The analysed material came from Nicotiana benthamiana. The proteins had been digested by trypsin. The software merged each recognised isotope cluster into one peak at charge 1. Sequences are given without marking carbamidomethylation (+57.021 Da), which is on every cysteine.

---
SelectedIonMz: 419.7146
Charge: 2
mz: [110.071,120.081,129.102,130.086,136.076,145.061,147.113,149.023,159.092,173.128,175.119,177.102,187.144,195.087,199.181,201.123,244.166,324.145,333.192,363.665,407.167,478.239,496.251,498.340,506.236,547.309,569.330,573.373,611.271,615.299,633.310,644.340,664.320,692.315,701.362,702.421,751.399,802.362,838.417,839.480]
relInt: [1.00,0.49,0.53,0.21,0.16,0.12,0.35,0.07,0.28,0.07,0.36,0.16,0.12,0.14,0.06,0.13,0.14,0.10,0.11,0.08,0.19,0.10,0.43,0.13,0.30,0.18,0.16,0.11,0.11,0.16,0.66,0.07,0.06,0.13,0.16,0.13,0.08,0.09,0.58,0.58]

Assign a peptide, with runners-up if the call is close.
HGPDVWK
Certainty: 98%

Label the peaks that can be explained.
y1 = 147.113 | y2 = 333.192 | y5 = 644.340 | y6 = 701.362 | b2 = 195.087 | b4 = 407.167 | b5 = 506.236 | b6 = 692.315 | y1-H2O = 129.102 | y1-NH3 = 130.086 | a5 = 478.239 | a6 = 664.320 | precursor = 838.417 | imm. H = 110.071 | imm. W = 159.092

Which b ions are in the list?
b2, b4, b5 and b6.

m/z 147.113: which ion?
The peak at m/z 147.113 comes from y1, that is, the last residue (K), charge 1+.